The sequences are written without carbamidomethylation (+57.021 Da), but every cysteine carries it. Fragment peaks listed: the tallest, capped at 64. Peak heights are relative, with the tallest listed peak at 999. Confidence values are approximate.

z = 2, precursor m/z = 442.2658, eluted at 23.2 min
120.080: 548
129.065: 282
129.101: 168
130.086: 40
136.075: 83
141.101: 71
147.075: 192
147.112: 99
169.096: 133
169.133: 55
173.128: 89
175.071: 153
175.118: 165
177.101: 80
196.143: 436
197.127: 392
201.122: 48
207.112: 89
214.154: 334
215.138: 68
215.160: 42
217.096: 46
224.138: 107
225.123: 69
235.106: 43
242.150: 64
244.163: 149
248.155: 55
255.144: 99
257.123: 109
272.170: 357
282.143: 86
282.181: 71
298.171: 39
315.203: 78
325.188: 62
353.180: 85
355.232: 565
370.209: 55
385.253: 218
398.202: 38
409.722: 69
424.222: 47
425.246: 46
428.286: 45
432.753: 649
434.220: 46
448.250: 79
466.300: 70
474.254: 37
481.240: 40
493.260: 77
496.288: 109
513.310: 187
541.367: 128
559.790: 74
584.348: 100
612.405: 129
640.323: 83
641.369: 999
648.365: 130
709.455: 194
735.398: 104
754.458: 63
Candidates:
#1 SSPAIIAPK	99%
Theoretical neutral mass: 882.5175 Da | Mass error: -0.5 ppm | Explained intensity: 21% | Bonds covered: 7 of 8 | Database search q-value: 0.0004 | Protein: PHD-type domain-containing protein (phf-14, Q9GRZ5) | Measured neutral mass: 882.517 Da
Fragment annotation: y1-H2O at 129.101, y1-NH3 at 130.086, a2 at 147.075, y1 at 147.112, b2 at 175.071, y2 at 244.163, y3-NH3 at 298.171, y3 at 315.203, y7++ at 355.232, y4 at 428.286, y5 at 541.367, y6 at 612.405, y7 at 709.455

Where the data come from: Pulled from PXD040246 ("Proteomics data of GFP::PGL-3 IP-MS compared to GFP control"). Sample organism: Caenorhabditis elegans. Conditions of this sample: material: embryos; treatment: heat stress (26 °C); extract: GFP-Trap immunoprecipitation. Protein digestion was performed with trypsin. For these measurements the instrument was Orbitrap Exploris 480 and fragmentation was done by HCD.